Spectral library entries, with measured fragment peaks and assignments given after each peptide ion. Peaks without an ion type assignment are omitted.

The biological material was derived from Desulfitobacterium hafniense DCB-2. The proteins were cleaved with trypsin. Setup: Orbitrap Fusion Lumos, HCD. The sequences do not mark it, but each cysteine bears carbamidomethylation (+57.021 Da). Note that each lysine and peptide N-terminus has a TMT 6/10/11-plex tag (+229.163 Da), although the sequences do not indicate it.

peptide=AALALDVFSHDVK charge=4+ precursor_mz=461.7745
BEGIN PEAKS
110.072	27 <immonium H>
120.081	24 <immonium F>
187.108	27 <internal DV-CO>
197.104	6 <internal SH-CO>
201.124	6 <internal LD-CO>
207.088	5 <internal SH-H2O>
215.104	11 <internal DV>
225.099	22 <internal SH>
229.119	12 <internal LD>
230.171	20 <intact tag>
253.094	15 <internal HD>
273.214	7 <a1>
300.157	4 <internal ALD>
301.209	30 <b1>
340.126	16 <internal SHD>
344.252	17 <a2>
362.174	4 <internal DVF>
364.220	34 <y4²⁺>
372.246	98 <b2>
376.278	37 <y1>
407.736	20 <y5²⁺>
457.337	14 <a3>
472.265	6 <y6-H2O²⁺>
475.347	43 <y2>
481.271	8 <y6²⁺>
485.331	100 <b3>
487.196	4 <internal FSHD>
528.372	5 <a4>
530.807	8 <y7²⁺>
556.369	90 <b4>
588.319	10 <y8²⁺>
590.374	74 <y3>
727.433	22 <y4>
784.481	12 <b6>
814.466	22 <y5>
961.534	8 <y6>
END PEAKS
Confidence in the match: very strong, 99%

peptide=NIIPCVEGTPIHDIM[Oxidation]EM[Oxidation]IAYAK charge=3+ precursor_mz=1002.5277
BEGIN PEAKS
110.072	28 <immonium H>
230.097	8 <internal PC-CO>
230.171	56 <intact tag>
253.094	23 <internal HD>
258.092	17 <internal PC>
316.219	5 <a1>
344.215	48 <b1>
348.204	8 <internal PIH>
357.161	5 <internal PCV>
366.179	6 <internal IHD>
376.278	33 <y1>
429.305	31 <a2>
430.288	7 <y2-NH3>
447.315	25 <y2>
457.299	71 <b2>
463.232	10 <internal PIHD>
486.204	12 <internal PCVE>
542.389	11 <a3>
570.384	100 <b3>
610.379	26 <y3>
681.417	33 <y4>
794.501	13 <y5>
827.470	20 <b5>
838.441	13 <b13²⁺>
877.538	13 <y6-CH4SO>
926.531	8 <b6>
1006.584	12 <y7-CH4SO>
1055.578	7 <b7>
1112.601	5 <b8>
1213.648	16 <b9>
1423.785	6 <b11>
END PEAKS
Confidence in the match: very strong, 99%

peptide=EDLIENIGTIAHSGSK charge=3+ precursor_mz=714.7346
BEGIN PEAKS
102.055	6 <immonium E>
110.072	49 <immonium H>
230.171	98 <intact tag>
359.214	12 <b1>
363.710	9 <y5-H2O²⁺>
372.715	13 <y5²⁺>
376.277	93 <y1>
408.234	6 <y6²⁺>
463.309	12 <y2>
474.241	38 <b2>
520.331	51 <y3>
559.330	7 <a3>
587.326	49 <b3>
607.364	100 <y4>
700.410	55 <b4>
726.409	6 <y5-H2O>
744.422	40 <y5>
815.460	34 <y6>
829.453	55 <b5>
915.504	7 <a6>
928.544	7 <y7>
943.496	75 <b6>
1028.587	8 <a7>
1056.581	14 <b7>
1086.614	10 <y9>
1113.602	17 <b8>
1186.656	6 <a9>
1196.638	15 <b9-H2O>
1214.648	16 <b9>
1398.766	6 <b11>
END PEAKS
Confidence in the match: very strong, 99%

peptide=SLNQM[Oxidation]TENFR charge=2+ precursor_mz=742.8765
BEGIN PEAKS
112.087	2 <immonium R-NH3>
120.081	6 <immonium F>
158.093	5 <y1-NH3>
175.120	13 <y1>
230.171	20 <intact tag>
289.208	7 <a1>
305.162	6 <y2-NH3>
317.204	14 <b1>
322.188	4 <y2>
345.142	1 <internal TEN>
402.293	5 <a2>
412.277	2 <b2-H2O>
419.205	7 <y3-NH3>
430.288	8 <b2>
436.232	10 <y3>
516.337	6 <a3>
544.332	16 <b3>
565.275	15 <y4>
644.396	12 <a4>
649.295	2 <y5-NH3>
666.323	5 <y5>
672.391	15 <b4>
710.875	100 <precursor-CH4SO²⁺>
749.360	5 <y6-CH4SO>
755.427	7 <b5-CH4SO>
819.427	1 <b5>
856.475	5 <b6-CH4SO>
877.419	4 <y7-CH4SO>
920.473	1 <b6>
985.518	7 <b7-CH4SO>
991.461	10 <y8-CH4SO>
1099.562	8 <b8-CH4SO>
1104.547	9 <y9-CH4SO>
END PEAKS
Confidence in the match: very strong, 99%